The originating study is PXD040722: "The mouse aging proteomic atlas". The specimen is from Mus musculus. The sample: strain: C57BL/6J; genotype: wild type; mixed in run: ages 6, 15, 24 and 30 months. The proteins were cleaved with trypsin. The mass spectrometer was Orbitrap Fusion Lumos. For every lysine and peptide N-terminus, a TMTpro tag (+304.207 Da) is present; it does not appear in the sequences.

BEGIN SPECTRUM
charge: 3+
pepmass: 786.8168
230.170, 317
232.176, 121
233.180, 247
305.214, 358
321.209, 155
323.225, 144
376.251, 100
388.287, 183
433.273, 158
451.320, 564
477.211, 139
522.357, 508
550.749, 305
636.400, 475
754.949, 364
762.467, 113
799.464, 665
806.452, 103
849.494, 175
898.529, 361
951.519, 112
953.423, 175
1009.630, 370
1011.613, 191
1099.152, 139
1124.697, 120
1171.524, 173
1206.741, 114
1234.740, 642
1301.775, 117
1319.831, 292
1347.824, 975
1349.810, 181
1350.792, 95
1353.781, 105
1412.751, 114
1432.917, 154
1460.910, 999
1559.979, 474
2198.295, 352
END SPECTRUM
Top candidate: QGKSPQLLVYNAK
How sure: high, 99%
PTMs: only the fixed ones
Chemical formula: C89[13C]21H183N21[15N]6O28
Monoisotopic mass: 2357.4253 Da
Precursor error: +1.4 ppm
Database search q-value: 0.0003
Peak annotations:
mz,ion
451.320,y1
522.357,y2
636.400,y3
799.464,y4
898.529,y5
1011.613,y6
1124.697,y7
1349.810,y9
433.273,b1
1009.630,b4
1234.740,b6
1347.824,b7
1460.910,b8
1559.979,b9
1206.741,a6
1319.831,a7
1432.917,a8
305.214,intact tag